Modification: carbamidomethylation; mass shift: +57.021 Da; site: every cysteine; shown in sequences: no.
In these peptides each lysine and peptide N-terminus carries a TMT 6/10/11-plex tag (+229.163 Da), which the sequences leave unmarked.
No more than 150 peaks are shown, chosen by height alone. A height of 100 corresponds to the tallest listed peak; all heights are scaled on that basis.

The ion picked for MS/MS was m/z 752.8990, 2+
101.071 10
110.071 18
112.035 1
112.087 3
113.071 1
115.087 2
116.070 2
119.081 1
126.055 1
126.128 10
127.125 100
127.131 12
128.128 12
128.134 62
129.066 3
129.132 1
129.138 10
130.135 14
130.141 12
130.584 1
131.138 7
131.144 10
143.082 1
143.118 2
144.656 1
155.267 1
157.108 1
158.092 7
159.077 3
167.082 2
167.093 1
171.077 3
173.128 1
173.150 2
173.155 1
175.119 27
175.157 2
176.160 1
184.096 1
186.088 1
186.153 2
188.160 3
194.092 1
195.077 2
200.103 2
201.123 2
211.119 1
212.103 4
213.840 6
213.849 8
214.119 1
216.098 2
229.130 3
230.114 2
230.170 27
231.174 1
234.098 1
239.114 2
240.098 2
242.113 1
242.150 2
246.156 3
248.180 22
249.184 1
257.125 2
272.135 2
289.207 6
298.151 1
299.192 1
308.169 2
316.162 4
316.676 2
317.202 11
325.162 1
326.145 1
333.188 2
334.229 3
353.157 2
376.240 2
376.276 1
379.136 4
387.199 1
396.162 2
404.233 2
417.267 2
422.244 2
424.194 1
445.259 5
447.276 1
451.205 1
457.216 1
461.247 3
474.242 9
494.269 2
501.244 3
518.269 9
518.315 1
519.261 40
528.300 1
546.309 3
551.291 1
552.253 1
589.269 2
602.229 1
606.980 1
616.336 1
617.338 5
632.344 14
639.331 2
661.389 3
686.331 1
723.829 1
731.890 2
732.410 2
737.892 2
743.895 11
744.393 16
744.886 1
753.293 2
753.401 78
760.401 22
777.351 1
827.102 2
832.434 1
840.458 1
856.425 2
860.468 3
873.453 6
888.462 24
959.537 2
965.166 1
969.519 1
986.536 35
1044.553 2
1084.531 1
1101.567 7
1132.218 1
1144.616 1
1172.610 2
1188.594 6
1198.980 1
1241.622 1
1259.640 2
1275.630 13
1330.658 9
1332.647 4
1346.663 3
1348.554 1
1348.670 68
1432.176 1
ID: SSDLQQVGGASAR (very high, 99%)
Chemical formula: C58[13C]4H106N19[15N]O23
Calculated monoisotopic mass: 1503.7844 Da
Matched intensity: 62%
Cleavages seen: 12 of 12
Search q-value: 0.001
From protein: Eukaryotic translation initiation factor 3 subunit F (EIF3F, O00303)
Position in protein: 266-278
Species: Homo sapiens
Measured neutral mass: 1503.783 Da
Termini: one end was not made by the enzyme
Residues whose order the peaks leave open: none
Interpreted peaks: 175.119 y1, 246.156 y2, 333.188 y3, 461.247 y5, 518.269 y6, 617.338 y7, 873.453 y9, 986.536 y10, 551.291 y11++, 1188.594 y12, 317.202 b1, 404.233 b2, 519.261 b3, 632.344 b4, 760.401 b5, 888.462 b6, 1044.553 b8, 1101.567 b9, 1172.610 b10, 1259.640 b11, 157.108 y1-H2O, 158.092 y1-NH3, 229.130 y2-NH3, 316.162 y3-NH3, 387.199 y4-NH3, 856.425 y9-NH3, 969.519 b7-H2O, 1241.622 b11-H2O, 289.207 a1, 376.240 a2, 732.410 a5, 860.468 a6, 1144.616 a10, 743.895 p-H2O++, 744.393 p-NH3++, 129.066 int GA, 159.077 int AS, 186.088 int GGA, 212.103 int ASA-H2O, 214.119 int VGG, 216.098 int GAS, 230.114 int ASA, 242.150 int LQ, 257.125 int QQ, 101.071 Q immonium, 112.087 R-NH3 immonium, 230.170 tag ion, 126.128 reporter ion, 127.125 reporter ion, 127.131 reporter ion, 128.128 reporter ion, 128.134 reporter ion, 129.132 reporter ion, 129.138 reporter ion, 130.135 reporter ion, 130.141 reporter ion, 131.138 reporter ion, 131.144 reporter ion, 231.174 tag ion 13C

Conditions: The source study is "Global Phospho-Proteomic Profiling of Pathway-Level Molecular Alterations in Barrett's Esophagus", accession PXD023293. Sampled organism(s): Homo sapiens. The sample: material: esophageal biopsy; multiplexed: Barrett's esophagus, paired adjacent normal and non-Barrett's control biopsies. Proteolytic enzyme: trypsin. These spectra were measured on Q Exactive HF-X. The peak lists were processed by MaxQuant, which moves fragments of known charge to their 1+ m/z.